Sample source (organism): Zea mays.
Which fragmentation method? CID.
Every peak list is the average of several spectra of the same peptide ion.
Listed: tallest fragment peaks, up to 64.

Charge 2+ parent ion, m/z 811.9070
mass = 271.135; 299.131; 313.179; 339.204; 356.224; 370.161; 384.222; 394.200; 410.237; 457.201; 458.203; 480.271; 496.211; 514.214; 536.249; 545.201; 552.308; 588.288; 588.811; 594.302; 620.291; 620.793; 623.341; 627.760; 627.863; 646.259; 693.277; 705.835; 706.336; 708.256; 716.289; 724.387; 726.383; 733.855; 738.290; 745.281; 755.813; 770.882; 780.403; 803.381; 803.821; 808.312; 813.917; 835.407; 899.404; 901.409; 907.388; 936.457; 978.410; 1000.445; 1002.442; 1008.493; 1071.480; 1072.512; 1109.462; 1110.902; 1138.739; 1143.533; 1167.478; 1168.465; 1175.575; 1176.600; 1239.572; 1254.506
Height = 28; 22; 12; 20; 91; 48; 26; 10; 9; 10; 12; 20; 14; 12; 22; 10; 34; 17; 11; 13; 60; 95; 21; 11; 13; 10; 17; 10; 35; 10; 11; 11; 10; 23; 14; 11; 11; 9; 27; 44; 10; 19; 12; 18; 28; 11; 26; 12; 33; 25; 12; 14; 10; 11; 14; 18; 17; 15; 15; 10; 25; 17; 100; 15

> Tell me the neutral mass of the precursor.
Neutral mass: 1621.799 Da; formula: (m/z − 1.00728) × 2.

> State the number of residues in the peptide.
Residues: 17.

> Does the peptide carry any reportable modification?
Yes, it has oxidation on M12.

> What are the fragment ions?
y12 1239.572, a5 356.224, y12 2+ 620.291, parent-NH3 2+ 803.381, b7 552.308, b4 271.135, y8 899.404, b5 384.222, y9 1000.445, y12-CH4SO 1175.575, y15 2+ 733.855, y10 2+ 536.249, b8 623.341, int GLPA 339.204, y4 480.271, y8-CH4SO 835.407, y12-CH4SO 2+ 588.288, b14-CH4SO 1176.600, b13 1143.533, y5 594.302, y9-CH4SO 936.457, b9 724.387, y10 1071.480

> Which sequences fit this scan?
{"GVGGLPAATGTM[Oxidation]NPAHR": "very high, 99%"}

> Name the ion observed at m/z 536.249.
Peak m/z 536.249 -> y10 2+: the last 10 residues (ATGTMNPAHR), charge 2+.